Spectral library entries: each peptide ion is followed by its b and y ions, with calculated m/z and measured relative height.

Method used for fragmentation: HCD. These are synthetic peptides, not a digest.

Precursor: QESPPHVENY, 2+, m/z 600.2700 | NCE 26
182.0812	50	y1
258.1085	56	b2
296.1241	42	y2
345.1405	22	b3
425.1667	14	y3
428.2034	28	y7^2+
471.7194	12	y8^2+
509.7331	16	b9^2+
524.2351	8	y4
661.2940	11	y5
676.3049	8	b6
758.3468	48	y6
775.3734	12	b7
855.3995	93	y7
904.4159	11	b8
942.4316	100	y8
1018.4589	6	b9
1071.4741	10	y9

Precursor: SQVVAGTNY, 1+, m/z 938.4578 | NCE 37
182.0812	1	y1
216.0979	100	b2
296.1241	5	y2
315.1663	44	b3
414.2347	3	b4
454.1932	1	y4
485.2718	1	b5

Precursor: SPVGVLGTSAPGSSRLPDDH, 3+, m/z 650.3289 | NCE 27
156.0768	15	y1
185.0921	20	b2
271.1037	18	y2
284.1605	19	b3
341.1819	25	b4
386.1306	1	y3
440.2504	41	b5
483.1834	8	y4
540.7571	41	y10^2+
553.3344	27	b6
576.2756	10	y11^2+
596.2675	2	y5
610.3559	4	b7
619.7916	15	y12^2+
670.3155	21	y13^2+
698.8262	100	y14^2+
711.4036	3	b8
733.9017	2	b16^2+
752.3686	1	y6
755.3682	84	y15^2+
798.4356	2	b9
804.9025	14	y16^2+
833.4132	67	y17^2+
839.4006	2	y7
839.9416	6	b18^2+
869.4727	3	b10
882.9474	20	y18^2+
897.4550	4	b19^2+
926.4326	5	y8
983.4541	4	y9
1080.5068	41	y10
1151.5439	3	y11
1238.5760	3	y12
1396.6451	2	y14

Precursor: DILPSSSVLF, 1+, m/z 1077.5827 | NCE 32
166.0863	3	y1
229.1183	100	b2
279.1703	20	y2
342.2024	55	b3
439.2551	13	b4
526.2871	12	b5
613.3192	8	b6
700.3512	25	b7
736.3876	71	y7
799.4196	34	b8
849.4716	9	y8
912.5037	5	b9

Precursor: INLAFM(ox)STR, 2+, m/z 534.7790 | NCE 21
175.1190	9	y1
228.1343	100	b2
341.2183	42	b3
363.1987	11	y3
412.2554	27	b4
421.2155	24	y7^2+
478.2369	12	y8^2+
510.2341	17	y4
657.3025	95	y5
728.3396	87	y6
841.4236	75	y7
955.4666	14	y8

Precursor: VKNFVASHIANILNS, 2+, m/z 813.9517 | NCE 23
220.0928	17	y2
228.1707	9	b2
333.1768	22	y3
342.2136	5	b3
446.2609	5	y4
489.2820	6	b4
560.3038	4	y5
588.3504	11	b5
591.3250	22	b11^2+
631.3409	4	y6
647.8669	72	b12^2+
659.3875	5	b6
704.4090	100	b13^2+
761.4304	79	b14^2+
881.4839	4	y8
883.4785	4	b8
968.5160	11	y9
996.5625	12	b9
1039.5531	10	y10
1067.5996	14	b10
1138.6215	5	y11
1181.6426	10	b11
1294.7267	25	b12
1399.7328	7	y13
1407.8107	10	b13

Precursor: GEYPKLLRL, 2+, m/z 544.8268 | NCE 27
132.1019	2	y1
187.0713	19	b2
288.2030	3	y2
321.7367	5	y5^2+
350.1347	14	b3
370.2631	96	y6^2+
401.2871	8	y3
447.1874	1	b4
451.7947	100	y7^2+
479.2794	11	b8^2+
514.3712	19	y4
516.3160	6	y8^2+
575.2824	1	b5
642.4661	16	y5
688.3665	3	b6
739.5189	98	y6
801.4505	2	b7
902.5822	11	y7

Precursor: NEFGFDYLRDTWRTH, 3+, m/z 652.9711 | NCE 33
129.0659	2	y2^2+
156.0768	10	y1
207.1164	1	y3^2+
244.0928	54	b2
257.1244	6	y2
350.6799	1	y5^2+
391.1612	14	b3
413.2256	2	y3
448.1827	1	b4
486.2439	4	y7^2+
542.7859	5	y8^2+
599.3049	3	y4
624.3176	38	y9^2+
681.8311	26	y10^2+
700.3525	9	y5
755.3653	18	y11^2+
783.8760	100	y12^2+
815.3795	3	y6
857.4102	99	y13^2+
921.9315	6	y14^2+

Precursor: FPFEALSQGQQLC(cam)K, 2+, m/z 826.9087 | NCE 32
147.1128	17	y1
245.1284	100	b2
307.1435	70	y2
392.1969	19	b3
420.2275	29	y3
521.2394	28	b4
548.2861	19	y4
592.2766	20	b5
676.3447	8	y5
705.3607	15	b6
733.3661	45	y6
753.3745	11	y13^2+
792.3926	5	b7
861.4247	15	y7
920.4512	5	b8
948.4567	83	y8
977.4727	3	b9
1061.5408	37	y9
1105.5312	5	b10
1132.5779	37	y10
1233.5898	3	b11
1261.6205	24	y11
1408.6890	25	y12
1505.7417	2	y13

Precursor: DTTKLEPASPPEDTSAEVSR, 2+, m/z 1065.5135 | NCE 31
175.1190	3	y1
217.0819	3	b2
262.1510	3	y2
318.1296	3	b3
361.2194	5	y3
446.2245	11	b4
490.2620	2	y4
545.7542	1	y10^2+
559.3086	33	b5
561.2991	2	y5
569.2930	1	b11^2+
594.2806	6	y11^2+
637.7966	1	y12^2+
648.3311	2	y6
688.3512	55	b6
721.8416	2	y14^2+
749.3788	24	y7
785.4039	2	b7
856.4411	5	b8
864.4058	5	y8
906.9523	6	y17^2+
943.4731	12	b9
957.4762	2	y18^2+
993.4484	1	y9
1008.0000	2	y19^2+
1090.5011	7	y10
1187.5538	54	y11
1274.5859	13	y12
1345.6230	6	y13
1381.6482	2	b13
1442.6758	100	y14
1571.7184	19	y15
1684.8025	9	y16
1769.8076	1	b17

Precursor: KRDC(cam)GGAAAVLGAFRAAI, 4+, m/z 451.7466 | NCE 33
132.1019	17	y1
203.1390	4	y2
324.6950	2	y6^2+
337.6556	1	b6^2+
373.1741	17	b7^2+
408.6927	52	b8^2+
409.7478	1	y8^2+
430.2773	6	y4
444.2112	76	b9^2+
493.7455	30	b10^2+
577.3456	31	y5
578.7982	2	b12^2+
648.3828	18	y6
674.3039	2	b6
705.4042	100	y7
745.3410	10	b7
816.3781	14	b8
818.4883	14	y8
887.4152	26	b9
986.4836	3	b10

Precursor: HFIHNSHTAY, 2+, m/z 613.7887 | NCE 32
182.0812	22	y1
285.1346	100	b2
398.2187	21	b3
437.2094	44	b7^2+
487.7332	54	b8^2+
491.2249	19	y4
523.2518	43	b9^2+
535.2776	12	b4
692.2998	13	y6
736.3525	34	b6
829.3588	33	y7
942.4428	41	y8
1089.5112	18	y9

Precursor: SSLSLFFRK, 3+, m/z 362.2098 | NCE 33
147.1128	9	y1
175.0713	16	b2
288.1554	9	b3
299.1790	8	y4^2+
303.2139	6	y2
355.7210	6	y5^2+
399.2371	10	y6^2+
450.2823	40	y3
597.3508	100	y4
710.4348	33	y5
797.4669	78	y6